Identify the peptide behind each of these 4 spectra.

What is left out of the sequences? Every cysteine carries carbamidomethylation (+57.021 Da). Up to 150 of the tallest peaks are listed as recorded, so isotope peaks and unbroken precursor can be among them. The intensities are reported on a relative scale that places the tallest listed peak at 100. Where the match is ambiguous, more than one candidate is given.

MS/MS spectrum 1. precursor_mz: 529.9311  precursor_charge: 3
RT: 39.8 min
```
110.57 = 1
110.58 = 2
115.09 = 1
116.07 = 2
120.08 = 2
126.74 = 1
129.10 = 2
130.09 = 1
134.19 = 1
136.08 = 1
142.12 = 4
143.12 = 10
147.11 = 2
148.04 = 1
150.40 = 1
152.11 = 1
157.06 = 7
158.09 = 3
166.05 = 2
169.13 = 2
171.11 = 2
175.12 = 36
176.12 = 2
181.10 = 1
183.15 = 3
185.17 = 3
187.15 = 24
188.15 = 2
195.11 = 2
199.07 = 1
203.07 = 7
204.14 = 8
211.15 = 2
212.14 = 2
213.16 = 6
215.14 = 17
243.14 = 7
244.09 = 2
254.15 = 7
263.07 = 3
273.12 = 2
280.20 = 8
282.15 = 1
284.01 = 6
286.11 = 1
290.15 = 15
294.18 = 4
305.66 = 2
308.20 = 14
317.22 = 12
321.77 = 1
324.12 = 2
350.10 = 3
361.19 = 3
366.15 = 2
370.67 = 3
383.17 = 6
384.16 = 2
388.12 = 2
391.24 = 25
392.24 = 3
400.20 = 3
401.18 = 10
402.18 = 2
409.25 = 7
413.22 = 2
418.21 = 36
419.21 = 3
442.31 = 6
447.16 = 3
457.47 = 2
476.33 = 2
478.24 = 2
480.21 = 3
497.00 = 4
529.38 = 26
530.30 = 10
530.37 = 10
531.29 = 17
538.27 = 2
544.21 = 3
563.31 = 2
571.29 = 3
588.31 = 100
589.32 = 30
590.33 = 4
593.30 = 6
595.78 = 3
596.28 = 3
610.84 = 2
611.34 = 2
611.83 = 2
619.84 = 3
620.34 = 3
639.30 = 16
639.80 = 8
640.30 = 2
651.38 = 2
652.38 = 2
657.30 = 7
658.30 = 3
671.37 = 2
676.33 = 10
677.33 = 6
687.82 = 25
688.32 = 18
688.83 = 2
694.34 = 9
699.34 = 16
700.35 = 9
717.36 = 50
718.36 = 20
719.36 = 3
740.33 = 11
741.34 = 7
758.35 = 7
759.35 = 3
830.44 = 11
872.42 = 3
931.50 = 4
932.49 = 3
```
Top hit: SDM[+15.9949]PPLTLEGIQDR
Estimated confidence: firm, 99%
Labelled peaks:
| m/z | ion |
|---|---|
| 143.12 | int(GI-28) |
| 158.09 | y(1)-17 |
| 171.11 | int(GI) |
| 175.12 | y(1) |
| 176.12 | y(1) iso1 |
| 183.15 | int(PL-28) |
| 187.15 | int(LT-28) |
| 188.15 | int(LT-28) iso1 |
| 195.11 | int(PP) |
| 203.07 | b(2) |
| 211.15 | int(PL) |
| 215.14 | int(LT) |
| 243.14 | int(LE) |
| 244.09 | int(QD) |
| 263.07 | int(DM[+15.9949]) |
| 273.12 | y(2)-17 |
| 286.11 | b(3)-64 |
| 290.15 | y(2) |
| 308.20 | int(PPL) |
| 350.10 | b(3) |
| 400.20 | y(3)-18 |
| 401.18 | y(3)-17 |
| 402.18 | y(3)-17 iso1 |
| 409.25 | int(PPLT) |
| 418.21 | y(3) |
| 419.21 | y(3) iso1 |
| 447.16 | b(4) |
| 480.21 | b(5)-64 |
| 544.21 | b(5) |
| 571.29 | y(5)-17 |
| 588.31 | y(5) |
| 589.32 | y(5) iso1 |
| 590.33 | y(5) iso2 |
| 593.30 | b(6)-64 |
| 610.84 | y(11)-18^2 |
| 611.34 | y(11)-17^2 |
| 619.84 | y(11)^2 |
| 620.34 | y(11)^2 iso1 |
| 651.38 | int(PPLTLE) |
| 657.30 | b(6) |
| 658.30 | b(6) iso1 |
| 694.34 | b(7)-64 |
| 699.34 | y(6)-18 |
| 700.35 | y(6)-18 iso1 |
| 717.36 | y(6) |
| 718.36 | y(6) iso1 |
| 719.36 | y(6) iso2 |
| 740.33 | b(7)-18 |
| 741.34 | b(7)-18 iso1 |
| 758.35 | b(7) |
| 759.35 | b(7) iso1 |
| 830.44 | y(7) |
| 931.50 | y(8) |

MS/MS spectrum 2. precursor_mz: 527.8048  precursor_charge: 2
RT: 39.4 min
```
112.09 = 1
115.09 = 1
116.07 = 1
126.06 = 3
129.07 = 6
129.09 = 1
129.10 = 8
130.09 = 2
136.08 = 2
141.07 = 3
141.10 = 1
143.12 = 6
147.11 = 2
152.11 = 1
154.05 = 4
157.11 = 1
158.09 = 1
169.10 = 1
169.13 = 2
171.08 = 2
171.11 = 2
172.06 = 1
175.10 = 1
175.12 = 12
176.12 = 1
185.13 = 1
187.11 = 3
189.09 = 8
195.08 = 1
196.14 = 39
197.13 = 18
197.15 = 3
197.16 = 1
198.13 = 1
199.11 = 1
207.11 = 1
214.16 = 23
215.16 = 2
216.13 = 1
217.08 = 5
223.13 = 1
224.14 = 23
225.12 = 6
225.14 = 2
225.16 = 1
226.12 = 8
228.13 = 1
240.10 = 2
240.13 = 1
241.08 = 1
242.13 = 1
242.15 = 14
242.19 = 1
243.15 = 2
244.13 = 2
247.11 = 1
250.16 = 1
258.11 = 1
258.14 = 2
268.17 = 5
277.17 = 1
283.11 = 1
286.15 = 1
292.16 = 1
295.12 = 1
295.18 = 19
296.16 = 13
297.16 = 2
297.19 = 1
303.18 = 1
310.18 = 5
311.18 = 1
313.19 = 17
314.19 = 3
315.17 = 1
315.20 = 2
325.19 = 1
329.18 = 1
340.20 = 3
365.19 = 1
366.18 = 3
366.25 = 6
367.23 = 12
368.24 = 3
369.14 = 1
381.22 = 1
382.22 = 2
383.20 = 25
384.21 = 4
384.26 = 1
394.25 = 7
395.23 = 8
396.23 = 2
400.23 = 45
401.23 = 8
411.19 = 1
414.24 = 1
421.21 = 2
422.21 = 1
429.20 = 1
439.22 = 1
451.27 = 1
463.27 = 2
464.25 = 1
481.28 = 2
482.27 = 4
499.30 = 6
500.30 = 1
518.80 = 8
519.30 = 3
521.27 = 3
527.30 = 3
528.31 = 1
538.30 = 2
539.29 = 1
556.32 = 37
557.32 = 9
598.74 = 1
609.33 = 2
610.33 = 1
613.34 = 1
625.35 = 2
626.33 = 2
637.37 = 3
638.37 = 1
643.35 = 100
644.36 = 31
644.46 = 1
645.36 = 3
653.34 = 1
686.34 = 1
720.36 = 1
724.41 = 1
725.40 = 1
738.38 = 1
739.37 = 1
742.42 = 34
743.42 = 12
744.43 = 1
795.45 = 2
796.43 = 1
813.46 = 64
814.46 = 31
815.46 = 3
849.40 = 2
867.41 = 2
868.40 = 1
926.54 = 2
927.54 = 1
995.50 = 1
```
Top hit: QLAVSGVPQR
Estimated confidence: firm, 99%
Labelled peaks:
| m/z | ion |
|---|---|
| 112.09 | imm R-17 |
| 143.12 | int(AV-28) |
| 157.11 | y(1)-18 |
| 158.09 | y(1)-17 |
| 169.10 | int(VS-18) |
| 169.13 | int(VP-28) |
| 171.11 | int(AV) |
| 175.12 | y(1) |
| 176.12 | y(1) iso1 |
| 185.13 | int(LA) |
| 187.11 | int(VS) |
| 197.13 | int(VP) |
| 198.13 | int(VP) iso1 |
| 214.16 | a(2) |
| 215.16 | a(2) iso1 |
| 224.14 | b(2)-18 |
| 225.12 | b(2)-17 |
| 225.14 | b(2)-18 iso1 |
| 226.12 | int(PQ) |
| 240.13 | int(AVS-18) |
| 242.15 | b(2) |
| 244.13 | int(VSG) |
| 258.14 | int(AVS) |
| 286.15 | y(2)-17 |
| 295.18 | b(3)-18 |
| 296.16 | b(3)-17 |
| 297.16 | b(3)-17 iso1 |
| 303.18 | y(2) |
| 313.19 | b(3) |
| 314.19 | b(3) iso1 |
| 315.17 | int(AVSG) |
| 325.19 | int(VPQ) |
| 383.20 | y(3)-17 |
| 384.21 | y(3)-17 iso1 |
| 394.25 | b(4)-18 |
| 395.23 | b(4)-17 |
| 396.23 | b(4)-17 iso1 |
| 400.23 | y(3) |
| 401.23 | y(3) iso1 |
| 481.28 | b(5)-18 |
| 482.27 | b(5)-17 |
| 499.30 | y(4) |
| 500.30 | y(4) iso1 |
| 518.80 | parent-18^2 |
| 519.30 | parent-18^2 iso1 |
| 538.30 | b(6)-18 |
| 556.32 | y(5) |
| 557.32 | y(5) iso1 |
| 625.35 | y(6)-18 |
| 626.33 | y(6)-17 |
| 637.37 | b(7)-18 |
| 643.35 | y(6) |
| 644.36 | y(6) iso1 |
| 645.36 | y(6) iso2 |
| 724.41 | y(7)-18 |
| 725.40 | y(7)-17 |
| 742.42 | y(7) |
| 743.42 | y(7) iso1 |
| 744.43 | y(7) iso2 |
| 795.45 | y(8)-18 |
| 796.43 | y(8)-17 |
| 813.46 | y(8) |
| 814.46 | y(8) iso1 |
| 926.54 | y(9) |
| 927.54 | y(9) iso1 |

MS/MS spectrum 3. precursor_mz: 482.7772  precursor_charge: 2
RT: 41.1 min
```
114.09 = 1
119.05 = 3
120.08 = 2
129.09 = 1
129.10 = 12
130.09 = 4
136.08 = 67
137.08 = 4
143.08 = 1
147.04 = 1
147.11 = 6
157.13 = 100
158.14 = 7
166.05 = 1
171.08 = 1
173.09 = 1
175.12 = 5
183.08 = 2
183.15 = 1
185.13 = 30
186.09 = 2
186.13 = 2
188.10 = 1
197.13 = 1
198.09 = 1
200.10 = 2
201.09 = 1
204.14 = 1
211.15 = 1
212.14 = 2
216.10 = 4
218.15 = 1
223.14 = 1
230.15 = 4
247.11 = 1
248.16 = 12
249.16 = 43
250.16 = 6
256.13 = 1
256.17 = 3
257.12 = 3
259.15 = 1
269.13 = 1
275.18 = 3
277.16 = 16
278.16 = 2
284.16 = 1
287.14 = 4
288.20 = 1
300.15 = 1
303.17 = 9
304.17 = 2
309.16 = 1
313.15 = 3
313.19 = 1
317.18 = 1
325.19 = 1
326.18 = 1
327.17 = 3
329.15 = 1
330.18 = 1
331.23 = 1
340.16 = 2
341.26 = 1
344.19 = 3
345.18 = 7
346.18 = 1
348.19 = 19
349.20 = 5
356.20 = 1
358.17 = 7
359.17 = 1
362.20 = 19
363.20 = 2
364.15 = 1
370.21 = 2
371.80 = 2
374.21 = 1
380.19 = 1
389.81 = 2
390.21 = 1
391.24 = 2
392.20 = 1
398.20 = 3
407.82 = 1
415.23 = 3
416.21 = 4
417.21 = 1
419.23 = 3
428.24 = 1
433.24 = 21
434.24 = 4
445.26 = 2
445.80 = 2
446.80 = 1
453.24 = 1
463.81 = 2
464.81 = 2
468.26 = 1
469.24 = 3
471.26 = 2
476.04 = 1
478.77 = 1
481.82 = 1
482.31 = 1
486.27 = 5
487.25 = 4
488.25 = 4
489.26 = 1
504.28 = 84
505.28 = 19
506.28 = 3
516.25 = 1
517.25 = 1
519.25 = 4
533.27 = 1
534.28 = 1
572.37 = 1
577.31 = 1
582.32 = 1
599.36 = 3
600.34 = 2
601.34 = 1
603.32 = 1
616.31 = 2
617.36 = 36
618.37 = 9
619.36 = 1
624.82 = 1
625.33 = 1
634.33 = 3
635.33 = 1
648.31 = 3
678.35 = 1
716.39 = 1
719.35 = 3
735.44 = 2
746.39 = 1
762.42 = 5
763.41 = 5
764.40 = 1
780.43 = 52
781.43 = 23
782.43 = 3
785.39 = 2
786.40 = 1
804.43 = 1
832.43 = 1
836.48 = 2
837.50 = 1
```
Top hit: AIYLAANTK
Estimated confidence: firm, 99%
Labelled peaks:
| m/z | ion |
|---|---|
| 129.10 | y(1)-18 |
| 130.09 | y(1)-17 |
| 136.08 | imm Y |
| 137.08 | imm Y iso1 |
| 143.08 | int(AA) |
| 147.11 | y(1) |
| 157.13 | a(2) |
| 158.14 | a(2) iso1 |
| 185.13 | b(2) |
| 186.09 | int(AN) |
| 186.13 | b(2) iso1 |
| 188.10 | int(NT-28) |
| 198.09 | int(NT-18) |
| 216.10 | int(NT) |
| 230.15 | y(2)-18 |
| 248.16 | y(2) |
| 249.16 | int(IY-28) |
| 250.16 | int(IY-28) iso1 |
| 256.17 | int(LAA) |
| 257.12 | int(AAN) |
| 269.13 | int(ANT-18) |
| 277.16 | int(IY) |
| 278.16 | int(IY) iso1 |
| 287.14 | int(ANT) |
| 330.18 | b(3)-18 |
| 344.19 | y(3)-18 |
| 345.18 | y(3)-17 |
| 346.18 | y(3)-17 iso1 |
| 348.19 | b(3) |
| 349.20 | b(3) iso1 |
| 358.17 | int(AANT) |
| 359.17 | int(AANT) iso1 |
| 362.20 | y(3) |
| 363.20 | y(3) iso1 |
| 370.21 | int(LAAN) |
| 415.23 | y(4)-18 |
| 416.21 | y(4)-17 |
| 419.23 | int(YLAA) |
| 433.24 | y(4) |
| 434.24 | y(4) iso1 |
| 486.27 | y(5)-18 |
| 487.25 | y(5)-17 |
| 504.28 | y(5) |
| 505.28 | y(5) iso1 |
| 599.36 | y(6)-18 |
| 600.34 | y(6)-17 |
| 601.34 | y(6)-17 iso1 |
| 617.36 | y(6) |
| 618.37 | y(6) iso1 |
| 762.42 | y(7)-18 |
| 763.41 | y(7)-17 |
| 780.43 | y(7) |
| 781.43 | y(7) iso1 |
| 782.43 | y(7) iso2 |

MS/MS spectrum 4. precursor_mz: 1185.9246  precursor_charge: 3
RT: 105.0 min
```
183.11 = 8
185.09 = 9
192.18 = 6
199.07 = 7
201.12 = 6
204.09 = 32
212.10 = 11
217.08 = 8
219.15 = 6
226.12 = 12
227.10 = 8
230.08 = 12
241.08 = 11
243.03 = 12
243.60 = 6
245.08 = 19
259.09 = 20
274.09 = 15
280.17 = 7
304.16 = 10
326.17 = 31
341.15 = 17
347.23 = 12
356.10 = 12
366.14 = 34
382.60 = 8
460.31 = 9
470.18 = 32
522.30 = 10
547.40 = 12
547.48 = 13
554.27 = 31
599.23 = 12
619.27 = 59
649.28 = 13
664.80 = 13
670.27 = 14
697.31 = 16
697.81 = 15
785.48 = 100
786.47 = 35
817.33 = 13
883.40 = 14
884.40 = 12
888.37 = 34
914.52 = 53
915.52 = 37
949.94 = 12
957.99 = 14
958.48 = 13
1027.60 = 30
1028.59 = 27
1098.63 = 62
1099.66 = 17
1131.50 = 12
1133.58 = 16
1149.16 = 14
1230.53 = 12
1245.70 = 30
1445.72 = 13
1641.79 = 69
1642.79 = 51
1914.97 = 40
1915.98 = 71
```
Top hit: PVEPMPTMTDQTTLVPNEEEAFALEPIDITVK
Estimated confidence: good, 90%
Labelled peaks:
| m/z | ion |
|---|---|
| 183.11 | int(TV-18) |
| 199.07 | int(TD-18) |
| 201.12 | int(TV) |
| 212.10 | int(PN) |
| 217.08 | int(TD) |
| 227.10 | int(EP) |
| 241.08 | int(EE-18) |
| 259.09 | int(EE) |
| 326.17 | b(3) |
| 341.15 | int(PNE) |
| 347.23 | y(3) |
| 460.31 | y(4) |
| 470.18 | int(PNEE) |
| 554.27 | b(5) |
| 599.23 | int(PNEEE) |
| 670.27 | int(PNEEEA) |
| 785.48 | y(7) |
| 883.40 | b(8) |
| 884.40 | b(8) iso1 |
| 914.52 | y(8) |
| 915.52 | y(8) iso1 |
| 957.99 | y(17)^2 |
| 958.48 | y(17)^2 iso1 |
| 1027.60 | y(9) |
| 1098.63 | y(10) |
| 1245.70 | y(11) |
| 1641.79 | b(15) |
| 1642.79 | b(15) iso1 |
| 1914.97 | y(17) |
| 1915.98 | y(17) iso1 |

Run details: Sample organism: Homo sapiens. Acquired with HCD fragmentation.